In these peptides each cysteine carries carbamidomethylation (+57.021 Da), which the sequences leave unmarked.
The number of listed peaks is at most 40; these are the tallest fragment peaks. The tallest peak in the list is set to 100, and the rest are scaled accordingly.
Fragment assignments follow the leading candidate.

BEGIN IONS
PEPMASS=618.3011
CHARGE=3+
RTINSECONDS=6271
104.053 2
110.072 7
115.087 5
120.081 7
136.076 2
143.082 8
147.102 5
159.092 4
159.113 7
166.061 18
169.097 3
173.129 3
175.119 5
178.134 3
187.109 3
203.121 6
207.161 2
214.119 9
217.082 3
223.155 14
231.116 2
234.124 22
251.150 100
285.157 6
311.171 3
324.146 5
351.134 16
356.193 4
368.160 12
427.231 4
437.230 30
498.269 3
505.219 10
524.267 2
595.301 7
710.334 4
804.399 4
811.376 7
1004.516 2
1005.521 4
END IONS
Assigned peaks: imm. M at 104.053; a2 at 115.087; imm. F at 120.081; b2 at 143.082; y1 at 175.119; b3 at 214.119; b4 at 285.157; b5 at 356.193; b6 at 427.231; b7 at 498.269; y4 at 524.267; y5 at 595.301; y6 at 710.334; y7 at 811.376
Proposed peptide: AAAAAAAAADTSVTDAAFMR, confident, 99%
Mods: none | Monoisotopic mass: 1851.8785 Da | Precursor mass error: +1.6 ppm | Protein match: Radial spoke protein 17 (RSP17, Q27YT8) | Species: Chlamydomonas reinhardtii | Neutral mass: 1851.881 Da | Stretches of unproven order: A8-V13, A17-M19

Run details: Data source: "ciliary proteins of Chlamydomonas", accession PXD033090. Taxonomy: Chlamydomonas reinhardtii. Experimental condition: strain: 21gr (CC-1690, mt+); genotype: wild type; material: cilia. The enzyme used for digestion was trypsin. Mass spectrometer Q Exactive HF, fragmentation HCD.